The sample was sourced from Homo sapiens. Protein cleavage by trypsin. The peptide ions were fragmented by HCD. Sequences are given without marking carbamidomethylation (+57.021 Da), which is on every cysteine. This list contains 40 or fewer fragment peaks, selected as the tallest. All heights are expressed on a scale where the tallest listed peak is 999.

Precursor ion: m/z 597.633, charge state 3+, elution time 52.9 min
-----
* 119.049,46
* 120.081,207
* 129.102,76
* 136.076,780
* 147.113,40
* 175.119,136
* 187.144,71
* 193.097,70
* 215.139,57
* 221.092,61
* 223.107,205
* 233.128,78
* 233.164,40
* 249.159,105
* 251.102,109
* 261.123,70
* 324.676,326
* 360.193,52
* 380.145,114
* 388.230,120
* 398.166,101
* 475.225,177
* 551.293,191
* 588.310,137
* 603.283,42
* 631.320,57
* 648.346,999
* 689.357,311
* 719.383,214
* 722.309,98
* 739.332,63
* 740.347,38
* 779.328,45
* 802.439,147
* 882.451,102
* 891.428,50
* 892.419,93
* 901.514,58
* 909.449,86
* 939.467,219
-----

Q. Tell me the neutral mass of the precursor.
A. M = (m/z − 1.00728) × 3 = 1789.877 Da.

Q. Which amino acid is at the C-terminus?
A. R, that is, arginine.

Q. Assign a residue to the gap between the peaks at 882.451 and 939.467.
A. The gap comes to 57.016. The residue that fits is glycine (G), residue mass 57.021.

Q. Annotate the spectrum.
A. 120.081 imm(F), 136.076 imm(Y), 175.119 y1, 193.097 internal-GY-CO, 221.092 internal-GY, 233.128 internal-PY-CO, 249.159 a2, 261.123 internal-PY, 324.676 y5++, 360.193 y6++, 388.230 y3, 551.293 y4, 631.320 y5-NH3, 648.346 y5, 719.383 y6, 722.309 b7-NH3, 882.451 y7, 891.428 b9-H2O, 892.419 b9-NH3, 909.449 b9, 939.467 y8

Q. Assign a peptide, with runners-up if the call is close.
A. YLNSGGFIGYAPYVNR
Est. probability: 99%